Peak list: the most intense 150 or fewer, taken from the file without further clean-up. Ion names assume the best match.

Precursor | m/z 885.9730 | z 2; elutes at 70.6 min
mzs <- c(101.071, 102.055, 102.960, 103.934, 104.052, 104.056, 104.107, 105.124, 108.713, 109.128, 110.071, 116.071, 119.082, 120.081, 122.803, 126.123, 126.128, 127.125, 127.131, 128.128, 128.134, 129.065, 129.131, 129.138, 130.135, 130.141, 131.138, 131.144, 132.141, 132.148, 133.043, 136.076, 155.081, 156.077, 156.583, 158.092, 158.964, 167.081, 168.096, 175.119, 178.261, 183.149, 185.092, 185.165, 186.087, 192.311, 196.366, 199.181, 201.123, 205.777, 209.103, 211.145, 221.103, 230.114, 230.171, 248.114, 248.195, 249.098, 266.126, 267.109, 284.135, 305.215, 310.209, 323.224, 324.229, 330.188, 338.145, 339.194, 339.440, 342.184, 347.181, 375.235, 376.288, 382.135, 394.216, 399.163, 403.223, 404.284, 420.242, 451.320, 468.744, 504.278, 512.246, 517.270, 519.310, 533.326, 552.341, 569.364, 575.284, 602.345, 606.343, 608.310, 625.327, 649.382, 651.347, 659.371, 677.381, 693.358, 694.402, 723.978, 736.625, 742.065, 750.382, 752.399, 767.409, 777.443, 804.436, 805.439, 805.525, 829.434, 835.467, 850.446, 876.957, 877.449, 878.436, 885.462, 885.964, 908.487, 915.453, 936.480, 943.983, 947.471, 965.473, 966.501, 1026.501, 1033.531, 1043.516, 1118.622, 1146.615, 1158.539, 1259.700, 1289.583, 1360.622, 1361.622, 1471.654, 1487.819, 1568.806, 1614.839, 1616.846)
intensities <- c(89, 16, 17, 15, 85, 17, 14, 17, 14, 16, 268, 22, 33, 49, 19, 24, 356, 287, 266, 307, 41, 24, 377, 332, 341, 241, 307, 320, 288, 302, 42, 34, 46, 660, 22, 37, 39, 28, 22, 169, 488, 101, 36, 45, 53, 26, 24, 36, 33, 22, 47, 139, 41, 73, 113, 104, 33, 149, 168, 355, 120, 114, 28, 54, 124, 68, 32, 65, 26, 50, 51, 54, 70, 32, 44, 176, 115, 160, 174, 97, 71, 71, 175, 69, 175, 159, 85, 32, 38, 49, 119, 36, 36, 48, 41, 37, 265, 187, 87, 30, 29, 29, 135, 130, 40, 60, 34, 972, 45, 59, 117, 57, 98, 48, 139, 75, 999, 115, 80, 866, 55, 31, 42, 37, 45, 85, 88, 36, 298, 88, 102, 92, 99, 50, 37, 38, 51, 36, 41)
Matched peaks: y1 = 156.077, y2 = 284.135, y3 = 399.163, y4 = 512.246, y5 = 625.327, y7 = 835.467, y8 = 966.501, b1 = 404.284, b2 = 519.310, b3 = 606.343, b4 = 677.381, b5 = 805.439, b6 = 936.480, b7 = 1033.531, b8 = 1146.615, b9 = 1259.700, b11 = 1487.819, y2-H2O = 266.126, y2-NH3 = 267.109, y3-NH3 = 382.135, y5-NH3 = 608.310, b4-H2O = 659.371, a1 = 376.288, a4 = 649.382, a5 = 777.443, a6 = 908.487, a8 = 1118.622, internal PL-CO = 183.149, internal PL = 211.145, internal PLI = 324.229, internal MPL = 342.184, internal PLILD = 552.341, imm(Q) = 101.071, imm(M) = 104.052, imm(H) = 110.071, cleaved tag = 305.215, reporter ion = 126.123, reporter ion = 126.128, reporter ion = 127.125, reporter ion = 127.131, reporter ion = 128.128, reporter ion = 128.134, reporter ion = 129.131, reporter ion = 129.138, reporter ion = 130.135, reporter ion = 130.141, reporter ion = 131.138, reporter ion = 131.144, reporter ion = 132.141, reporter ion = 132.148
Possible peptides: {"[TMTpro]-VDSAQMPLILDQH": "99%"}
PTMs: a TMTpro tag on the N-terminus
Chemical formula: C71[13C]7H128N18[15N]2O24S
Calculated monoisotopic mass: 1769.9307 Da
Precursor error: +0.4 ppm
Intensity explained: 61%
From protein: Alpha-sarcoglycan (Sgca, P82350)
Location: 375-387
Protein's organism: Mus musculus
Neutral mass: 1769.931 Da

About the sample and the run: Sampled organism(s): Mus musculus. Sample details: material: heart. The digesting enzyme was trypsin. Instrument and fragmentation method: Orbitrap Fusion Lumos, HCD.